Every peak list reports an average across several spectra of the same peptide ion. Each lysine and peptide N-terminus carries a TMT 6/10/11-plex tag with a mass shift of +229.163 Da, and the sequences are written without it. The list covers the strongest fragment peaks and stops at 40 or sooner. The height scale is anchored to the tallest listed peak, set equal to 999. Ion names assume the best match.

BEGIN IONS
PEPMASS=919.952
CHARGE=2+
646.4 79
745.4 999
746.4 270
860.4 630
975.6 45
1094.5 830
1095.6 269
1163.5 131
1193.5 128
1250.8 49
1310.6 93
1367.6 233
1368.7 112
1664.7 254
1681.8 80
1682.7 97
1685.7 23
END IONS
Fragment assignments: 646.4 -> y(6); 745.4 -> y(7); 860.4 -> y(8); 975.6 -> y(9); 1163.5 -> y(11); 1310.6 -> y(12); 1367.6 -> y(13); 1094.5 -> b(8); 1193.5 -> b(9); 1250.8 -> b(10); 1664.7 -> b(14); 746.4 -> y(7) iso1; 1095.6 -> b(8) iso1; 1368.7 -> y(13) iso1
Best match: EIGFTSDDVGLDADR (prob. 99%)
Modified residues: only the fixed ones
Theoretical neutral mass: 1837.8897 Da
Bonds covered: 9 of 14
Order not shown by the fragments: E1-I2, T5-S6, L11-D14

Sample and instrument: The sample is from Zea mays. Method used for fragmentation: CID. MS2 resolution: low (0.5 m/z tolerance).